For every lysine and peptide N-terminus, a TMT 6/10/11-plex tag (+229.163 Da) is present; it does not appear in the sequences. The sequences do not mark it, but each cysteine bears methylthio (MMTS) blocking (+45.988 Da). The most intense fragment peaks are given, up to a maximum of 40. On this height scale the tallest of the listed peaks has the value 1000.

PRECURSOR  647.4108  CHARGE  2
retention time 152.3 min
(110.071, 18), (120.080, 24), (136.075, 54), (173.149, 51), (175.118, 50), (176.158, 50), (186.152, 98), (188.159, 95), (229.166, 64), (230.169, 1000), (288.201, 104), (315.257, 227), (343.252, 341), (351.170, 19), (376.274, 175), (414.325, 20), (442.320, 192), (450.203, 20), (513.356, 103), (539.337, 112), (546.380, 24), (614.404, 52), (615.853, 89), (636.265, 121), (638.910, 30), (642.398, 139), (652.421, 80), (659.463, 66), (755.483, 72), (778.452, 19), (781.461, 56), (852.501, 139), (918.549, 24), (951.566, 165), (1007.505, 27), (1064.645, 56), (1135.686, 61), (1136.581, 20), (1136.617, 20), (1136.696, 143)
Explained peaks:
376.27	y1 +K
652.42	y3 +YL
781.46	y4 +E
852.50	y5 +A
951.57	y6 +V
343.25	b1 +I
442.32	b2 +V
513.36	b3 +A
642.40	b4 +E
918.55	b6 +YL
315.26	a1
414.33	a2
614.40	a4
136.08	imm. Y
230.17	cleaved tag
Ranking:
#1 IVAEYLK	0.40
#2 IVAYELK	0.35
These differ by one swap of neighbours.
Measured neutral mass: 1292.807 Da

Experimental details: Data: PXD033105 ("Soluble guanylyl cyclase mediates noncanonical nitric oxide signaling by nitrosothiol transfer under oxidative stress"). Species in the dataset: Mus musculus and Rattus norvegicus. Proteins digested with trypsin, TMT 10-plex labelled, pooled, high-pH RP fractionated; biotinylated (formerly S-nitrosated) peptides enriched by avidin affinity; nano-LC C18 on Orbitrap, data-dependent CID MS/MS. Digestion protease: trypsin. Data acquired on Q Exactive HF.